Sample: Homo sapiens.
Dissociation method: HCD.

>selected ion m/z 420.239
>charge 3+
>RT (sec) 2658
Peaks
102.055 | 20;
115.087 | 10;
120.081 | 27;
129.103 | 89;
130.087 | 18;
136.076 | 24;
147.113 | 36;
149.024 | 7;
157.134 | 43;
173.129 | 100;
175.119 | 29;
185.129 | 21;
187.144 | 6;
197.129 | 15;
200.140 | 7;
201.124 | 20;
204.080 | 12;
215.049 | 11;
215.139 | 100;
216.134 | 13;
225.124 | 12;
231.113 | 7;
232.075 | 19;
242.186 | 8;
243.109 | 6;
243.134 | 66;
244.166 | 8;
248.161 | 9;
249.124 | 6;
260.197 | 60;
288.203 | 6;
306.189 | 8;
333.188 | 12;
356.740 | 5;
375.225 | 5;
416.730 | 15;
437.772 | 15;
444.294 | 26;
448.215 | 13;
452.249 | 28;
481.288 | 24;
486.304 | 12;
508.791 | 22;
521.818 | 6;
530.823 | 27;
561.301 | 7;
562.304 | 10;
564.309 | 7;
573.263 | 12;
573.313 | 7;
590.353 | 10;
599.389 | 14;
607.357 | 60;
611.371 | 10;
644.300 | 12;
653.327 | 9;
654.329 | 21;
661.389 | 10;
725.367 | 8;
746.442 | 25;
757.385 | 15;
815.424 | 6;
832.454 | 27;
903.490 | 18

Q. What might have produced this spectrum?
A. LELAGNASKDLK 99%

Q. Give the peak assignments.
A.
102.055  imm(E)
129.103  y1-H2O
130.087  y1-NH3
147.113  y1
215.139  a2
225.124  b2-H2O
242.186  y2-H2O
243.109  internal-AGN
243.134  b2
260.197  y2
375.225  y3
416.730  y8++
452.249  y9++
508.791  y10++
564.309  y11-H2O++
573.313  y11++
590.353  y5
661.389  y6
815.424  y8-NH3
832.454  y8
903.490  y9

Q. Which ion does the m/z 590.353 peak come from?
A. m/z 590.353 is identified as y5, representing the last 5 residues (SKDLK), charge 1+.

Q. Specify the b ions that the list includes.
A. b2.

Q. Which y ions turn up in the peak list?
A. y1, y2, y3, y5, y6, y8, y9, y10 and y11.